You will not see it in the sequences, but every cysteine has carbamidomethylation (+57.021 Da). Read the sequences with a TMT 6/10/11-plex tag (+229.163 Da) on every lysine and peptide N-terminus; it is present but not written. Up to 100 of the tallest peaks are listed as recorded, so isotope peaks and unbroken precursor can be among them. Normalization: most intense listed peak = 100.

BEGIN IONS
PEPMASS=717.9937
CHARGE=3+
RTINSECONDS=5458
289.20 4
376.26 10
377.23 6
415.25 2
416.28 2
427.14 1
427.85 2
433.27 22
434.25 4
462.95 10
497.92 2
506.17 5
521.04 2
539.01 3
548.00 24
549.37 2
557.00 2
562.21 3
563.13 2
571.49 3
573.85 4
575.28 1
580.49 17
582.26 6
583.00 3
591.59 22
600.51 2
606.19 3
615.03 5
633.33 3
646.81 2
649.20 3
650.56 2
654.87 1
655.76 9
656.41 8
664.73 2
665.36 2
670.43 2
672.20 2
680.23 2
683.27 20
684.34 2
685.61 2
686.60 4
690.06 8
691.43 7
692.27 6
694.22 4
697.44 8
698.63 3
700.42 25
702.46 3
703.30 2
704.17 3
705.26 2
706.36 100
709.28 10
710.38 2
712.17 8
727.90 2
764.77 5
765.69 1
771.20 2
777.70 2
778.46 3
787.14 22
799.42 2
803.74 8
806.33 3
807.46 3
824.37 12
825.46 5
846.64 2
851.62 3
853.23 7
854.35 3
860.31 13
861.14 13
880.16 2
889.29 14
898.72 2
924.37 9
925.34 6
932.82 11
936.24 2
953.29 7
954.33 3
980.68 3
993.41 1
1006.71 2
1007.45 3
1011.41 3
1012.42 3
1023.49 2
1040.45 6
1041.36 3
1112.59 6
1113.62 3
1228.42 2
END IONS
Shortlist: {"FPTDYASTSEDEFGSNR": "99%"}
Modifications: only the fixed ones | Calculated monoisotopic mass: 2150.9595 Da | Matched intensity: 42% | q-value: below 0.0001 | Species: Mus musculus | Order not fixed by the main ion series: F1-A6, N16-R17
Fragment assignments:
ion	m/z
y2	289.20
y3	376.26
y4	433.27
y5	580.49
y6	709.28
y7	824.37
y8	953.29
y9	1040.45
b6	924.37
b6++	462.95
b7	1011.41
b8	1112.59
b12++	787.14
b13++	860.31
b14++	889.29
b15++	932.82
y7-H2O	806.33
b8-H2O++	548.00
b9-H2O++	591.59
b10-H2O++	655.76
precursor-H2O+++	712.17
y4 isotope	434.25
y6 isotope	710.38
y7 isotope	825.46
b6 isotope	925.34
y8 isotope	954.33
y9 isotope	1041.36
b8 isotope	1113.62

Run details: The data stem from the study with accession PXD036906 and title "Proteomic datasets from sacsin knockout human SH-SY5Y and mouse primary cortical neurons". The biological material was derived from Mus musculus. Cleavage enzyme: trypsin. Acquired with CID fragmentation. Expect fragment mass errors of up to 0.5 m/z.